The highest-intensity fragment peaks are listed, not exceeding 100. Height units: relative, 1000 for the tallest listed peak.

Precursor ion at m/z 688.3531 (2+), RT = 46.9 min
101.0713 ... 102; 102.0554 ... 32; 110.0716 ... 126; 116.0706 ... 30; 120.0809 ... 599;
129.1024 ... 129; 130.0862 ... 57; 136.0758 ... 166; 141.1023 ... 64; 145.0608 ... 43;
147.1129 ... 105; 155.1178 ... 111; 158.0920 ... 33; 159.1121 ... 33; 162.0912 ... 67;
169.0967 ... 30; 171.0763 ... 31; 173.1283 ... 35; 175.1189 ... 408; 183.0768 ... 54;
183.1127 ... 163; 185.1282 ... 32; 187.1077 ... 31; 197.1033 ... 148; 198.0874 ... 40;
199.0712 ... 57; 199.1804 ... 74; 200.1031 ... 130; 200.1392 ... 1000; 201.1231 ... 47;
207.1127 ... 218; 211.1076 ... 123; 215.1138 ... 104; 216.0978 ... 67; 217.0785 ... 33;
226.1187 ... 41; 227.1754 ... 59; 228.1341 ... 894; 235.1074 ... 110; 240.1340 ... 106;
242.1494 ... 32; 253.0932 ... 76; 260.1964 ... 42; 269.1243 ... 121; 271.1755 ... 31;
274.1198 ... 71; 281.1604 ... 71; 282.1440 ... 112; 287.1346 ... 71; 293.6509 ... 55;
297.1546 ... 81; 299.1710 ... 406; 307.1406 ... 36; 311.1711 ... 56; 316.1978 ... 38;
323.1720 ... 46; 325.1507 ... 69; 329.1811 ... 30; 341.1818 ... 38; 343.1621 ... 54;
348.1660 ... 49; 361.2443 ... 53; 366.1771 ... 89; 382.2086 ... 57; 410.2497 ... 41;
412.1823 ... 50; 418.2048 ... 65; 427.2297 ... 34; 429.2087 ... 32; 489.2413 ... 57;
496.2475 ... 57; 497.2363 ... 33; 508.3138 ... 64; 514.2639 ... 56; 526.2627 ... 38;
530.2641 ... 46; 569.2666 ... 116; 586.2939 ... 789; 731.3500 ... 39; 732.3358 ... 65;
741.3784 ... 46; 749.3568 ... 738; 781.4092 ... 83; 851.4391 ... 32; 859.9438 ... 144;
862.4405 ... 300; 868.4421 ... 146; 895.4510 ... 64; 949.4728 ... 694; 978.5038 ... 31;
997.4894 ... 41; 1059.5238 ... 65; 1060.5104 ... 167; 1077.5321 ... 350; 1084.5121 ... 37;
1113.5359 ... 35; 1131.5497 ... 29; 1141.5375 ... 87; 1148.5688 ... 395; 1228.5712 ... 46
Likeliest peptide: NLAQSIYPAGADR
Posterior probability: 0.99
Elemental formula: C59H94N18O20
Theoretical neutral mass: 1374.6892 Da
Matched intensity: 68%
Bond coverage: 9 of 12
Neutral mass: 1374.692 Da
Annotation: Q immonium = 101.07, Y immonium = 136.08, internal-PA-28 = 141.10, y1-17 = 158.09, internal-PA = 169.10, internal-SI-28 = 173.13, y1 = 175.12, internal-SI-18 = 183.11, internal-LA = 185.13, internal-QS-18 = 198.09, internal-AQ = 200.10, a2 = 200.14, internal-SI = 201.12, b2-17 = 211.11, internal-QS = 216.10, internal-PAG = 226.12, b2 = 228.13, internal-AQS-18 = 269.12, a3 = 271.18, b3-18 = 281.16, b3-17 = 282.14, internal-AQS = 287.13, y6(2+) = 293.65, internal-PAGA = 297.15, b3 = 299.17, internal-QSI-18 = 311.17, internal-QSI = 329.18, y7-18(2+) = 366.18, internal-PAGAD = 412.18, y4 = 418.20, b4 = 427.23, y5 = 489.24, b5-18 = 496.25, b5-17 = 497.24, b5 = 514.26, y10-18(2+) = 530.26, y6-17 = 569.27, y6 = 586.29, y7-18 = 731.35, y7-17 = 732.34, y7 = 749.36, y8 = 862.44, y9 = 949.47, y10-18 = 1059.52, y10-17 = 1060.51, y10 = 1077.53, y11-17 = 1131.55, y11 = 1148.57

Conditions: Derived from Drosophila melanogaster. Digest: trypsin. Instrument used: Q Exactive. Fragmentation used: HCD.